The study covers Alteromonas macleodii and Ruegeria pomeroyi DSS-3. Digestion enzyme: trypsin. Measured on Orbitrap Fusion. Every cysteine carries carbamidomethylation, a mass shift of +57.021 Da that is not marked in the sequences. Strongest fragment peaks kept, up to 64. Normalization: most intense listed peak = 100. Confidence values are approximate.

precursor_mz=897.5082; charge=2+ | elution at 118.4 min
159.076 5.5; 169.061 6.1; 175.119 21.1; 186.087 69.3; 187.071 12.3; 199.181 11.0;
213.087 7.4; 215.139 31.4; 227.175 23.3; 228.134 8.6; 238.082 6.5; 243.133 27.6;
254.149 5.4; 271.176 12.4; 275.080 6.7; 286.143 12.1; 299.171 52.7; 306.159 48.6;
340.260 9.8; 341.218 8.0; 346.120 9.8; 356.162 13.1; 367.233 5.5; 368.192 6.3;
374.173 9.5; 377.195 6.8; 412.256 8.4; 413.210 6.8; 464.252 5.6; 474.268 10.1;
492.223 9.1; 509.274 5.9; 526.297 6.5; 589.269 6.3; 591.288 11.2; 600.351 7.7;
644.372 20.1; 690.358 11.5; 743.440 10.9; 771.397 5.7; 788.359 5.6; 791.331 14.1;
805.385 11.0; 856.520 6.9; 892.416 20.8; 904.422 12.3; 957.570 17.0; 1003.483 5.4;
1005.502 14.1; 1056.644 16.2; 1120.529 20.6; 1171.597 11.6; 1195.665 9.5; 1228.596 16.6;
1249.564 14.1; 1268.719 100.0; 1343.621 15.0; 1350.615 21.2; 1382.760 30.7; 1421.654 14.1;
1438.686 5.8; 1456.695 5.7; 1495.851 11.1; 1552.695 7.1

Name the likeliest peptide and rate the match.
#1 ANILNPDVTLVGIGIER: 99%

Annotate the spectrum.
y1 (175.119), y4 (474.268), y6 (644.372), y7 (743.440), y8 (856.520), y9 (957.570), y10 (1056.644), y12 (1268.719), y13 (1382.760), y14 (1495.851), b2 (186.087), b3 (299.171), b4 (412.256), b5 (526.297), b2-NH3 (169.061), b5-NH3 (509.274), a3 (271.176), int(IL-CO) (199.181), int(PD) (213.087), int(TL) (215.139), int(IL) (227.175), int(NI) (228.134), int(IE) (243.133), int(NIL) (341.218)

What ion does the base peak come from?
The peak at m/z 1268.719 is assigned to y12, which represents the last 12 residues (PDVTLVGIGIER), charge 1+.

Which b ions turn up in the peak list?
b2, b3, b4 and b5.

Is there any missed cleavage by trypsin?
No, none.